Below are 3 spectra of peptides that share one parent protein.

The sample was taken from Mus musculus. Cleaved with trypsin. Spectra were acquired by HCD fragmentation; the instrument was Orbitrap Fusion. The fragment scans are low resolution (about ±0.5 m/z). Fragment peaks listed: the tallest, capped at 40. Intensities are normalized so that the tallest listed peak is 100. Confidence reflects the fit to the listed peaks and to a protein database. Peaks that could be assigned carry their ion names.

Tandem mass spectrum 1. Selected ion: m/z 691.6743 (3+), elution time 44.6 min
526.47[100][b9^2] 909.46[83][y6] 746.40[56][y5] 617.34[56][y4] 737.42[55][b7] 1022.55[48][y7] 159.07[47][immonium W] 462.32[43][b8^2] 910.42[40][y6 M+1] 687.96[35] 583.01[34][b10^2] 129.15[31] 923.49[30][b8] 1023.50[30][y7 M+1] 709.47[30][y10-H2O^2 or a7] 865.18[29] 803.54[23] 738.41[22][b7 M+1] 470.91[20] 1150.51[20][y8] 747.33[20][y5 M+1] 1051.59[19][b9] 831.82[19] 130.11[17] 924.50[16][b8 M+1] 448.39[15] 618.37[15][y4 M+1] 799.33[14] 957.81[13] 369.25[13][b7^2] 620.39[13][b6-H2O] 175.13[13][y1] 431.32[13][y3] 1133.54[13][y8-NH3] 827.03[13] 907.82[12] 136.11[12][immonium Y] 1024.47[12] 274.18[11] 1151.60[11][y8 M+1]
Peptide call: AHRDGTVWQLYEWQQR [0.99]

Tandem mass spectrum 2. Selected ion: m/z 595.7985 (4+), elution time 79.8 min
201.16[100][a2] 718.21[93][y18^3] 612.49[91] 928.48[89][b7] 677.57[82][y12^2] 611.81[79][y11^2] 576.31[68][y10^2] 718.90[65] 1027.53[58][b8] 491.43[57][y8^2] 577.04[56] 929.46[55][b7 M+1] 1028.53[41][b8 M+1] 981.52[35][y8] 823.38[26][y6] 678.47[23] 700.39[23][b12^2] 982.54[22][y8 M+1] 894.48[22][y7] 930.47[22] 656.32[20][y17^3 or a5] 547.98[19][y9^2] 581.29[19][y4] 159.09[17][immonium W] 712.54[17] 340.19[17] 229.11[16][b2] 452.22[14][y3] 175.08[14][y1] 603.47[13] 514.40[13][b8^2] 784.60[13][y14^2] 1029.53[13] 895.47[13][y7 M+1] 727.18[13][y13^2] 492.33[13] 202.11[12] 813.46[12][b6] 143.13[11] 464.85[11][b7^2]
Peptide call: DLWRIEDVMAGLSANKENYR [0.99]

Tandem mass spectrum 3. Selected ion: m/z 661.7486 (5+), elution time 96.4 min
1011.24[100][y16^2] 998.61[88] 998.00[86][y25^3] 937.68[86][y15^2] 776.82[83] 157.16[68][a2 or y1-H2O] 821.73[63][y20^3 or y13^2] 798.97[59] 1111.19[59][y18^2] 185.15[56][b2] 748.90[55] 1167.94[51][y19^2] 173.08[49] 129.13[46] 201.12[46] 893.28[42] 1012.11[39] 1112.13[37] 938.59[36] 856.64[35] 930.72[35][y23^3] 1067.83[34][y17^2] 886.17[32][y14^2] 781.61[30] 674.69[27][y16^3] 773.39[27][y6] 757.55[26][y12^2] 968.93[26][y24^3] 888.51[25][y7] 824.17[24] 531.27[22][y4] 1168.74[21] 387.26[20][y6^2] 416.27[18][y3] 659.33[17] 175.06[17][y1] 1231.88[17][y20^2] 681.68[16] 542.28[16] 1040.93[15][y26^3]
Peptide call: IAESDIDVKLSIFCEQDRILQDLEDKIR [0.99]

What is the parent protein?
Pleckstrin homology domain-containing family A member 7 (Plekha7, Q3UIL6).

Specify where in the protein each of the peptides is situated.
AHRDGTVWQLYEWQQR (511-526), IAESDIDVKLSIFCEQDRILQDLEDKIR (683-710), DLWRIEDVMAGLSANKENYR (808-827).

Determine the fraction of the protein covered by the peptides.
6% coverage, from 64 of 1118 residues.